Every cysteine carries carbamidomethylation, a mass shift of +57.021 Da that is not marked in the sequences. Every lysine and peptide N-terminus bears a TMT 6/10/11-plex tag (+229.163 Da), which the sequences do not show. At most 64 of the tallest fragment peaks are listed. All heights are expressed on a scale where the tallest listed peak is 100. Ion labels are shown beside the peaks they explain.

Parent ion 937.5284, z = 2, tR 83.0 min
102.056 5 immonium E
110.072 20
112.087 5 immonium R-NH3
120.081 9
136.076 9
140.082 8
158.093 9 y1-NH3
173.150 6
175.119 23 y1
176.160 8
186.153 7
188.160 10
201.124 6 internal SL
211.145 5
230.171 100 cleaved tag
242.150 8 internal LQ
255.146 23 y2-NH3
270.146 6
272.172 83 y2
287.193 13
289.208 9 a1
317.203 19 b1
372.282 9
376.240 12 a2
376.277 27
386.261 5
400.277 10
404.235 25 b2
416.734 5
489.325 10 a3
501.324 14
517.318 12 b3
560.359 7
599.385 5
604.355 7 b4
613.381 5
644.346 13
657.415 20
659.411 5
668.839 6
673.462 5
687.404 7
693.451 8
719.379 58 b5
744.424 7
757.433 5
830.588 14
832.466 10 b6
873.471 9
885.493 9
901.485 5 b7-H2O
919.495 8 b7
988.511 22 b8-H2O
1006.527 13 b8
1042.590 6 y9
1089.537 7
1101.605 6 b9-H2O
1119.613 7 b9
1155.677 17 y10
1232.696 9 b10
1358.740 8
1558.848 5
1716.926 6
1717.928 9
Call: SSLSDISSLLQIEPR (99%)
Modifications: only the fixed ones
Molecular formula: C78[13C]4H141N20[15N]O28
Error: +3.4 ppm
Intensity explained: 61%
Backbone bonds with an ion: 12 of 14
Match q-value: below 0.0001
Protein's organism: Mus musculus
Measured neutral mass: 1873.042 Da

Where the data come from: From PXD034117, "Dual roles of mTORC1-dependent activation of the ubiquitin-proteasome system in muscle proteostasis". Source organism: Mus musculus. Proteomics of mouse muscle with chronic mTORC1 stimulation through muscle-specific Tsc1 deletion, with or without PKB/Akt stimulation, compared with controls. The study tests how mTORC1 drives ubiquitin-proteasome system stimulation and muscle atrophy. Conditions of this sample: material: skeletal muscle. Protein cleavage by trypsin. Analysis was carried out on Q Exactive HF.